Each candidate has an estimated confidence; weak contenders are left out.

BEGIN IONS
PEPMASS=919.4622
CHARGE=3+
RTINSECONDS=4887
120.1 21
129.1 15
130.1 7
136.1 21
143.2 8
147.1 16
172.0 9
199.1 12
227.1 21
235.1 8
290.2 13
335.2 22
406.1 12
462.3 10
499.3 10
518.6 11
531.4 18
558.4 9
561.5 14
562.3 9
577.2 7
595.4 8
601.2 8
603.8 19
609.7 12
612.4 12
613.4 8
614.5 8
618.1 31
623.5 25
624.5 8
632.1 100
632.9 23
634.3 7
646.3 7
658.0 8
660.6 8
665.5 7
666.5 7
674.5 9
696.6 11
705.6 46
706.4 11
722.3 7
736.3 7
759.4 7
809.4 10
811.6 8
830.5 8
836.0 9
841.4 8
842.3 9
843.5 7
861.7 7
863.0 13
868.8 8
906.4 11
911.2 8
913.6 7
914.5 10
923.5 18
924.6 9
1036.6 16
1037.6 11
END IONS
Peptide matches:
#1 GNYAC(+57.02)GIKEQIIFPEINYDRIDK [99%]
Mods: carbamidomethylation on C5 | Chemical formula: C123H190N32O38S | Theoretical neutral mass: 2755.3640 Da | Bonds covered: 13 of 22 | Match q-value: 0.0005 | Observed mass: 2755.365 Da
Identified fragments: 147.1 y1, 531.4 y4, 646.3 y5, 809.4 y6, 923.5 y7, 462.3 y7++, 1036.6 y8, 705.6 y11++, 172.0 b2, 335.2 b3, 406.1 b4, 736.3 b7, 561.5 b10++, 618.1 b11++, 129.1 y1-H2O, 906.4 y7-NH3, 665.5 b12-H2O++, 632.1 y10++ or y15+++, 674.5 b12++ or y16+++, 913.6 parent-H2O+++, 120.1 immonium F, 136.1 immonium Y, 924.6 y7 isotope, 1037.6 y8 isotope

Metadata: The study covers Rhizobium sp. Leaf68 and Sphingomonas sp. Leaf257. Proteins were digested with trypsin. MS2 spectra: HCD, acquired on Orbitrap Fusion. The fragment scans are low resolution (about ±0.5 m/z).